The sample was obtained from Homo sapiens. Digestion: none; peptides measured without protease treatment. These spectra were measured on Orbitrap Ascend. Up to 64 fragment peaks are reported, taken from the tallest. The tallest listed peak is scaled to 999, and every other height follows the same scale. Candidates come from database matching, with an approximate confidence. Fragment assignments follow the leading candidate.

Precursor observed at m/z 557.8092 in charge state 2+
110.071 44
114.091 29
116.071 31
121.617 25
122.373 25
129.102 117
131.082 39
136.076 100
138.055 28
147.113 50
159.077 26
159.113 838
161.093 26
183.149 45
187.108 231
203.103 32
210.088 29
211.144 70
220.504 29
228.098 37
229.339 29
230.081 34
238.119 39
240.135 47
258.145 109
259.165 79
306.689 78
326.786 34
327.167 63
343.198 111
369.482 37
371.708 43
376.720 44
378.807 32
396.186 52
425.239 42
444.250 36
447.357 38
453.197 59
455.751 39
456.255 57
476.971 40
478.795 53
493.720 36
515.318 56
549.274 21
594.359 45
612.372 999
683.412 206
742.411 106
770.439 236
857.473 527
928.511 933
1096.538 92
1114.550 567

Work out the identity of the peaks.
147.11 y1, 515.32 y5, 612.37 y6, 306.69 y6(2+), 683.41 y7, 770.44 y8, 857.47 y9, 928.51 y10, 187.11 b2, 258.15 b3, 129.10 y1-H2O, 594.36 y6-H2O, 376.72 y8-H2O(2+), 455.75 y10-H2O(2+), 240.14 b3-H2O, 327.17 b4-H2O, 159.11 a2, 131.08 int(AS-CO), 159.08 int(AS), 183.15 int(PL-CO), 211.14 int(PL)

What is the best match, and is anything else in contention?
SVASSAPPLTGK (confidence 99%)

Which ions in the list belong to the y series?
y1, y5, y6, y7, y8, y9 and y10.